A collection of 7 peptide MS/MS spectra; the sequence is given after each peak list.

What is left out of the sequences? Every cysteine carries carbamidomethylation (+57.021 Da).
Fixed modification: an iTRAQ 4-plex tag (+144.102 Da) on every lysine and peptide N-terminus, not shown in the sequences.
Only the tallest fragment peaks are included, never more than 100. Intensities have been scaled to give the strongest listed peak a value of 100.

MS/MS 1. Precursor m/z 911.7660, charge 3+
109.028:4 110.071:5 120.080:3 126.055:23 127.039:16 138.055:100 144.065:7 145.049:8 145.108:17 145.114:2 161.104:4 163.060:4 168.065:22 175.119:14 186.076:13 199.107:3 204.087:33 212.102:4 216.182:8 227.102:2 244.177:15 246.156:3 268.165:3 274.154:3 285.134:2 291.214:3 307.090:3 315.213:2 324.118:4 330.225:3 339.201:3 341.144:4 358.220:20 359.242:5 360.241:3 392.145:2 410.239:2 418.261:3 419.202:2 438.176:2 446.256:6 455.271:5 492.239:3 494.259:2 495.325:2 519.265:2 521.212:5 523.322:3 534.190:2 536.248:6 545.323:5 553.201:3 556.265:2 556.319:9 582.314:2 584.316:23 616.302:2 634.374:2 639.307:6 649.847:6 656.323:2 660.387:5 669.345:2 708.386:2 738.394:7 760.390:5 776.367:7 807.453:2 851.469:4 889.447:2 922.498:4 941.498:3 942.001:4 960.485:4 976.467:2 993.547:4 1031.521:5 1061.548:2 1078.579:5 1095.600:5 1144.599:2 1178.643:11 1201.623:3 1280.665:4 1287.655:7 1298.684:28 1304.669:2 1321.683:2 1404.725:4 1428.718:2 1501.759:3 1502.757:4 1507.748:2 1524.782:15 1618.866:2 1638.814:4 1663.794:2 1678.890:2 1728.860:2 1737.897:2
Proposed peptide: VNPEPGLAALHFN(HexNAc2Hex4)R
Est. probability: 0.90
Other candidates: n/a
Share of listed intensity explained: 57%
Peak annotations: oxonium HexNAc fragment = 138.055, oxonium HexNAc = 204.087, b4 = 584.316, oxonium HexNAc-2H2O = 168.065, b2 = 358.220, tag ion = 145.108, b1 = 244.177, y1 = 175.119, oxonium HexNAc-H2O = 186.076, a4 = 556.319, a1 = 216.182, oxonium HexNAc fragment = 144.065, b6 = 738.394, immonium H = 110.071, y10-17 = 1078.579, b3 = 455.271, y10 = 1095.600, internal-NPE = 341.144, b9 = 993.547, b8 = 922.498, internal-NP = 212.102, Y1^2+ isotope = 942.001, b7 = 851.469, internal-PGLAAL = 523.322, Y1^2+ = 941.498, a2 = 330.225, internal-PGL = 268.165, internal-PGLA = 339.201, immonium F = 120.080, internal-PE-28 = 199.107, internal-PGLAA = 410.239, y12 = 1321.683, y5-17 = 669.345, internal-PE = 227.102, y12-17 = 1304.669, y4-17 = 556.265, internal-HF = 285.134, internal-PEPGL = 494.259, Y0 = 1678.890, y3-17 = 419.202

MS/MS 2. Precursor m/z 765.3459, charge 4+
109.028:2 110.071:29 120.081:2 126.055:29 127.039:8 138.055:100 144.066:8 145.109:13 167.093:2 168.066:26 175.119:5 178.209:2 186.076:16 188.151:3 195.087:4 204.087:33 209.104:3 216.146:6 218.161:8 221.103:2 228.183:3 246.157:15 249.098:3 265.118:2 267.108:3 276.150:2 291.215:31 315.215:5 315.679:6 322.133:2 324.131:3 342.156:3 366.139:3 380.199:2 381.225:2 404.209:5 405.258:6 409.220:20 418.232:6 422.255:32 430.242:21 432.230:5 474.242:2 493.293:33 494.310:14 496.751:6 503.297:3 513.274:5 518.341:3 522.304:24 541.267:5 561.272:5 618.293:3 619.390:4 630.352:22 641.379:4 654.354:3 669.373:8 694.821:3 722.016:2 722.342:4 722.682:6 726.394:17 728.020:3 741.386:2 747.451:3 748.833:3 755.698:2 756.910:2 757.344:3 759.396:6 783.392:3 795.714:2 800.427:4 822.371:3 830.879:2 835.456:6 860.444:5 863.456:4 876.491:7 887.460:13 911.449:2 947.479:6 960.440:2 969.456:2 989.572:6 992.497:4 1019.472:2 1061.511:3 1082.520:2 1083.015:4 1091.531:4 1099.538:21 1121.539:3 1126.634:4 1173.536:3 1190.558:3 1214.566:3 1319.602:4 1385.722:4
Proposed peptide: TYLFGHEENSTEHAMK plus an N-glycan near 876 Da; its composition is open
Est. probability: 0.90
Other candidates: n/a
Peak annotations: oxonium HexNAc fragment = 138.055, oxonium HexNAc = 204.087, y3 = 493.293, y2 = 422.255, y1 = 291.215, immonium H = 110.071, oxonium HexNAc-2H2O = 168.066, b3 = 522.304, y4 = 630.352, b2 = 409.220, b5 = 726.394, oxonium HexNAc-H2O = 186.076, b1 = 246.157, a3 = 494.310, tag ion = 145.109, b4 = 669.373, a1 = 218.161, oxonium HexNAc fragment = 144.066, y7 = 947.479, y5 = 759.396, b7^2+ = 496.751, a6 = 835.456, y4^2+ = 315.679, y6 = 860.444, b6^2+ = 432.230, b8^2+ = 561.272, a4 = 641.379, b6 = 863.456, Y0^2+ = 1091.531, y10 = 1319.602, b7 = 992.497, internal-GH = 195.087, Y0^3+ = 728.020, internal-HE = 267.108, y12^2+ = 757.344, internal-HE-18 = 249.098, b9^2+ = 618.293, y8 = 1061.511, y12-17^2+ = 748.833, b8 = 1121.539, y9 = 1190.558, internal-FGH = 342.156, y13-17^2+ = 822.371, internal-GHE = 324.131, oxonium HexHexNAc = 366.139, y9-17 = 1173.536, internal-HA = 209.104, a2 = 381.225, y5-18 = 741.386, internal-GH-28 = 167.093, immonium F = 120.081, Y1^3+ = 795.714, y5^2+ = 380.199, y13^2+ = 830.879, y15-17^2+ = 960.440, y7^2+ = 474.242

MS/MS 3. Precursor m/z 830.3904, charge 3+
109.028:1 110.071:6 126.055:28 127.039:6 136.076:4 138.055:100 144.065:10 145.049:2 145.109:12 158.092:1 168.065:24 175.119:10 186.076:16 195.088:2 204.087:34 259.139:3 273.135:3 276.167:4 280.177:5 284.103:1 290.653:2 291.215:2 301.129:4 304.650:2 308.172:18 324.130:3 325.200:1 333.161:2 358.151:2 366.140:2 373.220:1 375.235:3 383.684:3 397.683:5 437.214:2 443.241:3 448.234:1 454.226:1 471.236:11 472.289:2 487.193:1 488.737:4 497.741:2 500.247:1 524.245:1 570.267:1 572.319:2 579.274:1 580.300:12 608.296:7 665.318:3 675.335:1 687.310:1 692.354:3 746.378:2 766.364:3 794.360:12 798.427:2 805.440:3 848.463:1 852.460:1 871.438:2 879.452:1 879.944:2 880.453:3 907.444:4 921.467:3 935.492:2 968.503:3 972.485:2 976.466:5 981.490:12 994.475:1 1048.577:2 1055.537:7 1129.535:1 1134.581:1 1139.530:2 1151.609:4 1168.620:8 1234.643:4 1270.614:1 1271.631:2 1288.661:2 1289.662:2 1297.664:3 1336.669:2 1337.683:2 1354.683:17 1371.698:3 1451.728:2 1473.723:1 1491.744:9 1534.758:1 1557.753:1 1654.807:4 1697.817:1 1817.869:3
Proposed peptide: YYHGELSYLN(HexNAc2Hex2)VTR
Est. probability: 0.90
Other candidates: n/a
Share of listed intensity explained: 72%
Peak annotations: oxonium HexNAc fragment = 138.055, oxonium HexNAc = 204.087, oxonium HexNAc-2H2O = 168.065, b1 = 308.172, oxonium HexNAc-H2O = 186.076, tag ion = 145.109, Y1^2+ = 981.490, a3 = 580.300, b5 = 794.360, b2 = 471.236, y1 = 175.119, oxonium HexNAc fragment = 144.065, b3 = 608.296, immonium H = 110.071, b5^2+ = 397.683, b7-18 = 976.466, a1 = 280.177, internal-YH = 301.129, immonium Y = 136.076, b6 = 907.444, y10 = 1151.609, b7-18^2+ = 488.737, y2 = 276.167, Y0^2+ isotope = 880.453, a2 = 443.241, a5 = 766.364, internal-YH-28 = 273.135, internal-HGE = 324.130, y3 = 375.235, b4 = 665.318, y2-17 = 259.139, Y0^2+ = 879.944, b3^2+ = 304.650, internal-HG = 195.088, oxonium HexHexNAc = 366.140, b4^2+ = 333.161, y11 isotope = 1289.662, internal-HGEL = 437.214, b7^2+ = 497.741, b8-18 = 1139.530, y11 = 1288.661, internal-YHG = 358.151, y12 = 1451.728, y11-17 = 1271.631, internal-YHGE = 487.193, y1-17 = 158.092, y10-17 = 1134.581, b6^2+ = 454.226, b8^2+ = 579.274, b7 = 994.475, y7 = 852.460, b8-18^2+ = 570.267, a6 = 879.452, b9 = 1270.614

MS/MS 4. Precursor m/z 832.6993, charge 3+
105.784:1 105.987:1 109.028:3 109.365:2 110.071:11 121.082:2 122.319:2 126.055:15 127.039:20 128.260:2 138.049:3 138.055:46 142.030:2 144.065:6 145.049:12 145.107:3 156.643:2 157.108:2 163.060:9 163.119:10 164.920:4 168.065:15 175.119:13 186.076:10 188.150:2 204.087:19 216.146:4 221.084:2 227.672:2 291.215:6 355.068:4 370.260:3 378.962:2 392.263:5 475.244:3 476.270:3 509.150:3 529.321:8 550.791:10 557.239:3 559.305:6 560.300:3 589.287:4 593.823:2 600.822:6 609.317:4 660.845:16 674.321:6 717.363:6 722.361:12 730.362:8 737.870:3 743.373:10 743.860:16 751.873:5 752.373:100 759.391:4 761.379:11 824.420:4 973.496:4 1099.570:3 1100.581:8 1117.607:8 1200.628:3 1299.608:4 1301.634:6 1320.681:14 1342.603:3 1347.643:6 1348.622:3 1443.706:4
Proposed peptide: AAGMN(HexNAc2Hex6)HTK
Est. probability: 0.90
Other candidates: n/a
Share of listed intensity explained: 32%
Peak annotations: oxonium HexNAc fragment = 138.055, oxonium HexNAc = 204.087, Y1^2+ = 660.845, oxonium HexNAc-2H2O = 168.065, Y1 = 1320.681, immonium H = 110.071, oxonium HexNAc-H2O = 186.076, Y0 = 1117.607, y3 = 529.321, Y0^2+ = 559.305, y1 = 291.215, oxonium HexNAc fragment = 144.065, y2 = 392.263, b5 = 589.287, b1 = 216.146, b4 = 475.244, a1 = 188.150

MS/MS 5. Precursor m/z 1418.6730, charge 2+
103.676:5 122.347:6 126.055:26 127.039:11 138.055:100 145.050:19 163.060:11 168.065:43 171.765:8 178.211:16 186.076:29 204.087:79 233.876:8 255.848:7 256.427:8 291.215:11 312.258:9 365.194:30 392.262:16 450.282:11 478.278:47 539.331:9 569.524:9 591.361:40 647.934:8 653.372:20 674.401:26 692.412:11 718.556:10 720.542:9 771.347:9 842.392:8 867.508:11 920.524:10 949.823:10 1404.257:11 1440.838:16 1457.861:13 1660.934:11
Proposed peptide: GYLLTLN(HexNAc2Hex6)FTK
Est. probability: 0.90
Other candidates: n/a
Share of listed intensity explained: 68%
Peak annotations: oxonium HexNAc fragment = 138.055, oxonium HexNAc = 204.087, b3 = 478.278, oxonium HexNAc-2H2O = 168.065, b4 = 591.361, b2 = 365.194, oxonium HexNAc-H2O = 186.076, b5-18 = 674.401, y4 = 653.372, y2 = 392.262, Y0 = 1457.861, a3 = 450.282, b5 = 692.412, y6 = 867.508, Y1 = 1660.934, y1 = 291.215, y3 = 539.331

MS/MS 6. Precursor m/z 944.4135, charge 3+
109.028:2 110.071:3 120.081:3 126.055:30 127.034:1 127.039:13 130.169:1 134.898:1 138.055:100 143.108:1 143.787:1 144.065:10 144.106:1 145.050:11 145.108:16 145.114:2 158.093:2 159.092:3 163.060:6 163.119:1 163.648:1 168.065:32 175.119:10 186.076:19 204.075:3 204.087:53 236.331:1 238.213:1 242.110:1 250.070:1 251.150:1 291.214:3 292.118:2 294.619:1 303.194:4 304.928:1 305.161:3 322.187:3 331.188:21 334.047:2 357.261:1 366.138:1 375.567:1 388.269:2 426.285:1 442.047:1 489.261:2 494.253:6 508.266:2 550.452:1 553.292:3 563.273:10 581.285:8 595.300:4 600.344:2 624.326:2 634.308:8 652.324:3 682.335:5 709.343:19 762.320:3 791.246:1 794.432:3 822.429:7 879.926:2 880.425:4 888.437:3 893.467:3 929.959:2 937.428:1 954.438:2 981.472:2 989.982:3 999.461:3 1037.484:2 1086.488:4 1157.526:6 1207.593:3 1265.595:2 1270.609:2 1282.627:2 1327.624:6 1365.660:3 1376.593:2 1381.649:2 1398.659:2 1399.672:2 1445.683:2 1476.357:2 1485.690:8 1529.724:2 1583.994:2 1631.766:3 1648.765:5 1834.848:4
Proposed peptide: WYSAGLASN(HexNAc2Hex4)SSWFR via the M+1 peak
Est. probability: 0.90
Other candidates: n/a
Share of listed intensity explained: 67%
Peak annotations: oxonium HexNAc fragment = 138.055, oxonium HexNAc = 204.087, oxonium HexNAc-2H2O = 168.065, b1 = 331.188, b5 = 709.343, oxonium HexNAc-H2O = 186.076, tag ion = 145.108, y1 = 175.119, b3-18 = 563.273, oxonium HexNAc fragment = 144.065, b4-18 = 634.308, b3 = 581.285, b6 = 822.429, b2 = 494.253, y5 = 682.335, a1 = 303.194, y4 = 595.300, a3 = 553.292, immonium W = 159.092, b4 = 652.324, a6 = 794.432, y2 = 322.187, immonium F = 120.081, Y1^2+ = 989.982, b7 = 893.467, y2-17 = 305.161, Y0^2+ = 888.437, y12 = 1282.627, y3 = 508.266, y8 = 954.438, y12-17 = 1265.595, y13 = 1445.683, y1-17 = 158.093, a4 = 624.326, y8-17 = 937.428, oxonium HexHexNAc = 366.138

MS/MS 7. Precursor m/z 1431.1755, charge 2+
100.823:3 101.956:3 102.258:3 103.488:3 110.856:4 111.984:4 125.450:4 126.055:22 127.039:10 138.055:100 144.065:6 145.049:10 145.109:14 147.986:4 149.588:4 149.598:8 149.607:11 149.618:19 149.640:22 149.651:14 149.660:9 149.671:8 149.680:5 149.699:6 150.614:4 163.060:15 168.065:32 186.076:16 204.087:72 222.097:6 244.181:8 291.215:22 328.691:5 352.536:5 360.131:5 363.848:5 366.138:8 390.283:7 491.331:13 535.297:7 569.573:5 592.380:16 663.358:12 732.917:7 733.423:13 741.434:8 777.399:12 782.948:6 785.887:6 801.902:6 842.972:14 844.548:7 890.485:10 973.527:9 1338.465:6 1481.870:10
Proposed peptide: VFGSQN(HexNAc2Hex6)LTTVK via the M+1 peak
Est. probability: 0.90
Other candidates: n/a
Share of listed intensity explained: 57%
Peak annotations: oxonium HexNAc fragment = 138.055, oxonium HexNAc = 204.087, oxonium HexNAc-2H2O = 168.065, y1 = 291.215, oxonium HexNAc-H2O = 186.076, y4 = 592.380, Y1^2+ = 842.972, tag ion = 145.109, y3 = 491.331, b6 = 777.399, b5 = 663.358, b7 = 890.485, b8-18 = 973.527, Y0^2+ = 741.434, b1 = 244.181, oxonium HexHexNAc = 366.138, y2 = 390.283, b4 = 535.297, oxonium HexNAc fragment = 144.065

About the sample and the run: The sample analysed here came from Mus musculus. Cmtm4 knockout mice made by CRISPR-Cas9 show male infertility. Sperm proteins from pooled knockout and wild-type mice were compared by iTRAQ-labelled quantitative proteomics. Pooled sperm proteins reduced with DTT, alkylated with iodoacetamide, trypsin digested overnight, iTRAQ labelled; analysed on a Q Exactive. For digestion, trypsin was used. The mass spectrometer used for acquisition was Q Exactive.